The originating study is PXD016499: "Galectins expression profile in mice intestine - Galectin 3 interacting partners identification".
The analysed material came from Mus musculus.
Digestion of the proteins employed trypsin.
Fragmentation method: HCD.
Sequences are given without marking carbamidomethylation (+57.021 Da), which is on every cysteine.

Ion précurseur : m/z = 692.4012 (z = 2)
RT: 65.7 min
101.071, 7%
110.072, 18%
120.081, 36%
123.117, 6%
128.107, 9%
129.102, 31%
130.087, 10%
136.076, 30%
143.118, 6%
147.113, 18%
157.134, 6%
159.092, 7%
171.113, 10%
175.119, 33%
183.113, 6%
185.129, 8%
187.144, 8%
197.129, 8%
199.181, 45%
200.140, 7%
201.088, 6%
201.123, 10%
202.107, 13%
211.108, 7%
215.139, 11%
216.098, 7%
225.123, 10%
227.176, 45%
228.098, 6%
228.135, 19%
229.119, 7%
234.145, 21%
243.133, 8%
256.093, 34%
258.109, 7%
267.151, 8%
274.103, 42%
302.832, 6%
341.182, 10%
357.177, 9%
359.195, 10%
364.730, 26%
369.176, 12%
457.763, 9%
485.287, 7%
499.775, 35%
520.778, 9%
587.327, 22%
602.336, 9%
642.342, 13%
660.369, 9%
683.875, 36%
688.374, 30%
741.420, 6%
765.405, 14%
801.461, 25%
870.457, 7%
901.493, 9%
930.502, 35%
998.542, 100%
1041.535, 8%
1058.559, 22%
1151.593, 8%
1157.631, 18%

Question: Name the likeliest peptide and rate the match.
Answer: LIVQELTGNLQR [99%]

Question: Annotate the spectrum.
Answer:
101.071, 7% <imm(Q)>
110.072, 18% <unknown>
120.081, 36% <unknown>
123.117, 6% <unknown>
128.107, 9% <unknown>
129.102, 31% <unknown>
130.087, 10% <unknown>
136.076, 30% <unknown>
143.118, 6% <unknown>
147.113, 18% <unknown>
157.134, 6% <unknown>
159.092, 7% <unknown>
171.113, 10% <unknown>
175.119, 33% <y1>
183.113, 6% <unknown>
185.129, 8% <unknown>
187.144, 8% <unknown>
197.129, 8% <unknown>
199.181, 45% <a2>
200.140, 7% <unknown>
201.088, 6% <unknown>
201.123, 10% <unknown>
202.107, 13% <unknown>
211.108, 7% <unknown>
215.139, 11% <unknown>
216.098, 7% <unknown>
225.123, 10% <unknown>
227.176, 45% <b2>
228.098, 6% <unknown>
228.135, 19% <unknown>
229.119, 7% <unknown>
234.145, 21% <unknown>
243.133, 8% <unknown>
256.093, 34% <unknown>
258.109, 7% <unknown>
267.151, 8% <unknown>
274.103, 42% <unknown>
302.832, 6% <unknown>
341.182, 10% <unknown>
357.177, 9% <VQE internal>
359.195, 10% <unknown>
364.730, 26% <unknown>
369.176, 12% <unknown>
457.763, 9% <unknown>
485.287, 7% <unknown>
499.775, 35% <unknown>
520.778, 9% <y9-H2O^2+>
587.327, 22% <y5>
602.336, 9% <unknown>
642.342, 13% <unknown>
660.369, 9% <unknown>
683.875, 36% <unknown>
688.374, 30% <y6>
741.420, 6% <unknown>
765.405, 14% <unknown>
801.461, 25% <y7>
870.457, 7% <unknown>
901.493, 9% <unknown>
930.502, 35% <y8>
998.542, 100% <unknown>
1041.535, 8% <y9-NH3>
1058.559, 22% <y9>
1151.593, 8% <unknown>
1157.631, 18% <y10>

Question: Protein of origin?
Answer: Butyrophilin-like 6 (Btnl6, A2CG22), residues 279 to 290.

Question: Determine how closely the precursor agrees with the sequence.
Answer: theoretical_mz=692.4014; error=-0.2 ppm.

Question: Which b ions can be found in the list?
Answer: b2.

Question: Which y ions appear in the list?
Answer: y1, y5, y6, y7, y8, y9 and y10.